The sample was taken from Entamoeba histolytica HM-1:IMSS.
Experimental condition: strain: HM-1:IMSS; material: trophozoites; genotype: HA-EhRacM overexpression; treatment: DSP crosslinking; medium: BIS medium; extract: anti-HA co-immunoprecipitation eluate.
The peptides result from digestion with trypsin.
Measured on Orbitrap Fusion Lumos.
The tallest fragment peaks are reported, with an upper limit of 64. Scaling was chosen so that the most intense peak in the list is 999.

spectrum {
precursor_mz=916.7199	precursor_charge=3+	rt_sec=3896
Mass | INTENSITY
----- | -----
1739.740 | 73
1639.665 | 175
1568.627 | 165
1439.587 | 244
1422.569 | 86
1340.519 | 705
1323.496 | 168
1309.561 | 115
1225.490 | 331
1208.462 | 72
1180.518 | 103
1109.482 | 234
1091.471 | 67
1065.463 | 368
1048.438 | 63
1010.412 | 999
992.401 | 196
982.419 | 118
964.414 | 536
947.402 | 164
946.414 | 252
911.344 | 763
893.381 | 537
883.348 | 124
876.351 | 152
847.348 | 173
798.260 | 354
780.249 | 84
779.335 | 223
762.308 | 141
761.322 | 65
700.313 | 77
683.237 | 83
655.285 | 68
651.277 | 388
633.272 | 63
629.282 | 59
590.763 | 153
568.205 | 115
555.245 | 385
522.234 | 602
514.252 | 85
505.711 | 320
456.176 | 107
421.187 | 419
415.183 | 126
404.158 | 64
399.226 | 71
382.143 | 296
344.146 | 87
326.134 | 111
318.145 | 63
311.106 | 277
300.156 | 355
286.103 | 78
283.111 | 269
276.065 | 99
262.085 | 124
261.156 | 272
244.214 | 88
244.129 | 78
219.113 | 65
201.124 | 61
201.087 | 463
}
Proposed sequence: M[+15.9949]YAGEDDLVVAEVDC[+57.0215]TANQETC[+57.0215]NK (99%)
Elemental formula: C110H174N30O46S3; Matched intensity: 86%; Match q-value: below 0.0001; Source protein: protein disulfide-isomerase (EHI_071590, C4MB38); Protein's organism: Entamoeba histolytica
Identified fragments: y2 (261.156) | y3 (421.187) | y4 (522.234) | y5 (651.277) | y6 (779.335) | y7 (893.381) | y8 (964.414) | y9 (1065.463) | y10 (1225.490) | y11 (1340.519) | y12 (1439.587) | y13 (1568.627) | y14 (1639.665) | b2 (311.106) | b3 (382.143) | b5 (568.205) | b6 (683.237) | b7 (798.260) | b8 (911.344) | b9 (1010.412) | b10 (1109.482) | b11 (1180.518) | b12 (1309.561) | y2-NH3 (244.129) | y3-NH3 (404.158) | y5-H2O (633.272) | y6-H2O (761.322) | y6-NH3 (762.308) | y7-NH3 (876.351) | y9-NH3 (1048.438) | y10-NH3 (1208.462) | y11-NH3 (1323.496) | y12-NH3 (1422.569) | b3-CH4SO (318.145) | b7-H2O (780.249) | b8-CH4SO (847.348) | b9-CH4SO (946.414) | b9-H2O (992.401) | b10-H2O (1091.471) | a2 (283.111) | a8 (883.348) | a9 (982.419) | int(AE) (201.087) | int(C[+57.0215]T) (262.085) | int(DC[+57.0215]) (276.065) | int(VAE) (300.156) | int(DDL) (344.146) | int(VVAE) (399.226) | int(AEVD) (415.183)